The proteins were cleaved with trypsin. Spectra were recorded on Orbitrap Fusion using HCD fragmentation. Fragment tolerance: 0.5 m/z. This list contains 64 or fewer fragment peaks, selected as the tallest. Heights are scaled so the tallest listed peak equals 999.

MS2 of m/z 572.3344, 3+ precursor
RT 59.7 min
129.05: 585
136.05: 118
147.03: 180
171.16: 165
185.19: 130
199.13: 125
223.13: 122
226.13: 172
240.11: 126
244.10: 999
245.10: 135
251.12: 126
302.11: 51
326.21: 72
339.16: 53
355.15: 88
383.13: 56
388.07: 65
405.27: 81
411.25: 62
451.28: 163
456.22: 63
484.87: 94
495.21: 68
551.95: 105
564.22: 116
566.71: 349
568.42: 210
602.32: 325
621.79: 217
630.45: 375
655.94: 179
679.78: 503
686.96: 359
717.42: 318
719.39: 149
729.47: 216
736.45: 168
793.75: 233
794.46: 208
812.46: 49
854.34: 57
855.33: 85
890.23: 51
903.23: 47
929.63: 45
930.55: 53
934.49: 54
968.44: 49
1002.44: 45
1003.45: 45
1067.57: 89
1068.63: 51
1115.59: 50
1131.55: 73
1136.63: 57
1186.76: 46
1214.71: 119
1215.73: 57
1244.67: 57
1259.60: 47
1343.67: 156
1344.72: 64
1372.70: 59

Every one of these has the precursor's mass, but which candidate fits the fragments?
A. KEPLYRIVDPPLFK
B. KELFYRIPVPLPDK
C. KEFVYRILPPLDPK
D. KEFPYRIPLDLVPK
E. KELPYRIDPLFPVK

It is D, KEFPYRIPLDLVPK.

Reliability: 99%
Ions assigned: 129.05: y1-18; 136.05: imm. Y; 147.03: y1; 226.13: y2-18; 240.11: b2-18; 244.10: y2; 326.21: y3-17; 388.07: b3-17; 405.27: b3; 411.25: b6^2; 456.22: y4; 564.22: b9-18^2 or b9-17^2; 566.71: p-18^3; 621.79: b10-17^2 or b10-18^2; 630.45: b10^2; 655.94: y11^2; 686.96: b11^2; 729.47: y12^2; 736.45: b12^2; 793.75: y13^2; 934.49: b7; 1259.60: b10; 1372.70: b11